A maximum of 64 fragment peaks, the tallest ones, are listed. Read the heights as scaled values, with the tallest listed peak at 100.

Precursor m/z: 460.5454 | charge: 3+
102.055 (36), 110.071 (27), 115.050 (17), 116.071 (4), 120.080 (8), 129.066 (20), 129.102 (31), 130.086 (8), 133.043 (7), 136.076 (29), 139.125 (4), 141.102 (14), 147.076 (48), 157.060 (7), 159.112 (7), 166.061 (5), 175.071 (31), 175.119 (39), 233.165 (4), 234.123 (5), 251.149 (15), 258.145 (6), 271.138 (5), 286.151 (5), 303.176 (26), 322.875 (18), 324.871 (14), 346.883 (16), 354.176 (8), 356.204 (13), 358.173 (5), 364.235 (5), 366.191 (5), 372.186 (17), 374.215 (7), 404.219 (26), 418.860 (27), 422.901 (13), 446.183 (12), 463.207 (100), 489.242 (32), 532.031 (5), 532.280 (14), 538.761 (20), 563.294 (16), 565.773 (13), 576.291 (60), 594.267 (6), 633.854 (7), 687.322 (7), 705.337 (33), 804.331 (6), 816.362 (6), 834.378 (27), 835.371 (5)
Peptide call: SSEK[GG]EELC[Carbamidomethyl]QR (prob. 99%)
Calculated monoisotopic mass: 1378.6147 Da | Intensity explained: 52% | Bonds covered: 8 of 9 | Precursor neutral mass: 1378.614 Da | Order not fixed by the main ion series: none
Peaks accounted for:
463.207  y3
576.291  y4
147.076  a2
175.119  y1
102.055  Imm-E
705.337  y5
175.071  b2
834.378  y6
303.176  y2
538.761  y7 2+
372.186  int(EK[GG])
446.183  y3-NH3
354.176  int(EK[GG]-H2O)
133.043  Imm-C(cam)
157.060  b2-H2O
687.322  y5-H2O
816.362  y6-H2O
804.331  b6
286.151  y2-NH3

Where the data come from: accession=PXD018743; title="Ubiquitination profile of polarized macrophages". The sample comes from Mus musculus. enzyme=trypsin. Fragment spectra were generated by HCD and measured on Q Exactive.